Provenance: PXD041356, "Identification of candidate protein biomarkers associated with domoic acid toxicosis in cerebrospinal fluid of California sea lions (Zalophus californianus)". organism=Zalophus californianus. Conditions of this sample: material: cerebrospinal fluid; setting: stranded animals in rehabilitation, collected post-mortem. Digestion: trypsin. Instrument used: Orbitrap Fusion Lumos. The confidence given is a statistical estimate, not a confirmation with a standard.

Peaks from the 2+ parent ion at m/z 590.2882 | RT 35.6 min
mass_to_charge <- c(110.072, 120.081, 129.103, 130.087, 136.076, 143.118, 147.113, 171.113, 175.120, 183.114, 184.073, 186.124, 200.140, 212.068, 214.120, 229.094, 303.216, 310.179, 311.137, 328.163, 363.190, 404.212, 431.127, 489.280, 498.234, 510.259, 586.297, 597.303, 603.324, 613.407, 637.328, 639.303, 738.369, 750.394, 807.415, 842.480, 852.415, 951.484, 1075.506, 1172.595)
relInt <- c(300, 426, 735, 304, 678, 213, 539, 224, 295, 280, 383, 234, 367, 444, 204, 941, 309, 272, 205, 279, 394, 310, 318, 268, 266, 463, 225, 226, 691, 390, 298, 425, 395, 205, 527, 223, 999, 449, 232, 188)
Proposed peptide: NNVNVEFSEK
Match confidence: 0.99
Runners-up: none found
Modifications: none | Formula: C50H78N14O19 | Calculated mass: 1178.5568 Da | Matched intensity: 49% | Bond coverage: 7 of 9 | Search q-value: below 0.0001 | Precursor neutral mass: 1178.562 Da
Explained peaks: 120.081: Imm-F, 129.103: y1-H2O, 130.087: y1-NH3, 147.113: y1, 186.124: internal NV-CO, 212.068: b2-NH3, 214.120: internal NV, 229.094: b2, 311.137: b3-NH3, 328.163: b3, 363.190: y3, 510.259: y4, 639.303: y5, 738.369: y6, 852.415: y7, 951.484: y8